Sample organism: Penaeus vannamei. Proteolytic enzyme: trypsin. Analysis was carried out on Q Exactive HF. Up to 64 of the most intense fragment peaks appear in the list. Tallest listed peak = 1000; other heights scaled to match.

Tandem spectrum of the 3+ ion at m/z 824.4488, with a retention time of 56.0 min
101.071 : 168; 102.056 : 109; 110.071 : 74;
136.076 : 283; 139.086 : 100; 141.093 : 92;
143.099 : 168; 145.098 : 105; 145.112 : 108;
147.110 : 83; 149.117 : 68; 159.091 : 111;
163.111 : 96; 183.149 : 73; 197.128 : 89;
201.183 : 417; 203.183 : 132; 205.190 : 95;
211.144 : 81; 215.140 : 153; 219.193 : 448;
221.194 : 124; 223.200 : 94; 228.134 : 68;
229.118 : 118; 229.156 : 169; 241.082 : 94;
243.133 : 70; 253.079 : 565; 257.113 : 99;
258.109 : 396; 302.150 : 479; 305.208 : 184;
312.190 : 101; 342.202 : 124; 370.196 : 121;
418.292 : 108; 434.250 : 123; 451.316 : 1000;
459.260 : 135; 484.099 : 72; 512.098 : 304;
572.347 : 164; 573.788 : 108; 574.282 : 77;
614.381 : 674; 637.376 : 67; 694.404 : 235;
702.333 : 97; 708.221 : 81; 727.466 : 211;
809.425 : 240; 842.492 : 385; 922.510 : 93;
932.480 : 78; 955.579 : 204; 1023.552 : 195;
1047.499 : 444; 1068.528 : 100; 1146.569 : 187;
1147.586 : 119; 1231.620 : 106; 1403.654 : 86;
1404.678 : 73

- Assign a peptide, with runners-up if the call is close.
  #1 TPIFLGSTDDVQEIIDLYK[iTRAQ8plex], probability 98%

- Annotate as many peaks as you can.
  imm. Q 101.07; imm. E 102.06; imm. Y 136.08; b(3) 312.19; int(IID) 342.20; y(1) 451.32; b(4) 459.26; b(5) 572.35; y(2) 614.38; y(3) 727.47; y(4) 842.49; b(9) 932.48; y(5) 955.58; b(10) 1047.50; b(11) 1146.57; b(13) 1403.65

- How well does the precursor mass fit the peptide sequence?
  Compared with the calculated m/z (824.4456), the error amounts to +3.9 ppm.

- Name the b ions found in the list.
  b3, b4, b5, b9, b10, b11 and b13.

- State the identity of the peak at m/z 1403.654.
  The signal at m/z 1403.654 corresponds to b(13), namely the first 13 residues (TPIFLGSTDDVQE), charge 1+.